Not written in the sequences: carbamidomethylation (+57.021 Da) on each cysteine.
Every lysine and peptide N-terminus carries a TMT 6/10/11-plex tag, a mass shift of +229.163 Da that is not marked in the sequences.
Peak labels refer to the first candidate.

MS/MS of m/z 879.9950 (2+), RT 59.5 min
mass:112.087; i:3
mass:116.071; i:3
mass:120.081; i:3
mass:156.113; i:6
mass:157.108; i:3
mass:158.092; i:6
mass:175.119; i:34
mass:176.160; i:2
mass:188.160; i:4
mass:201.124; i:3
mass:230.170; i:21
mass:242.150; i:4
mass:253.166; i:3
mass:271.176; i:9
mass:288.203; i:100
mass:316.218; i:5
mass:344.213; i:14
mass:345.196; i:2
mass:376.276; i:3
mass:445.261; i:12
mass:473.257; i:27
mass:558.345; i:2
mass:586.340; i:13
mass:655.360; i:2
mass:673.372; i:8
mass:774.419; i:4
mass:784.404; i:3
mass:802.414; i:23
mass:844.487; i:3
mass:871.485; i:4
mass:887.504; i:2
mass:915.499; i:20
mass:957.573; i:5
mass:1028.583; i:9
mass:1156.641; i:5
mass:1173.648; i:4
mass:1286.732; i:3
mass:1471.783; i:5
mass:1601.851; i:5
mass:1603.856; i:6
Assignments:
y1: 175.119
y2: 288.203
y7: 844.487
y8: 957.573
y10: 1173.648
y11: 1286.732
b1: 344.213
b2: 473.257
b3: 586.340
b4: 673.372
b5: 802.414
b6: 915.499
b7: 1028.583
b8: 1156.641
b11: 1471.783
y1-H2O: 157.108
y1-NH3: 158.092
y2-NH3: 271.176
b4-H2O: 655.360
b5-H2O: 784.404
a1: 316.218
a2: 445.261
a3: 558.345
a5: 774.419
a6: 887.504
p-NH3 2+: 871.485
int LS: 201.124
int LQ: 242.150
immonium R-NH3: 112.087
tag ion: 230.170
Leading candidate: NELSELLQLSDIR - high
PTMs: only the fixed ones; Formula: C73[13C]4H132N19[15N]O26; Precursor mass error: +1.6 ppm; Explained intensity: 91%; Bonds covered: 10 of 12; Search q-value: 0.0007; Protein match: T-cell activation inhibitor, mitochondrial (TCAIM, Q66JZ4); Position in protein: 221-233

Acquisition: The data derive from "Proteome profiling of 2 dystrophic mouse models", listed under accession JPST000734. The sample was obtained from Mus musculus. The protease here was trypsin. Instrument: Q Exactive (fragmentation by HCD).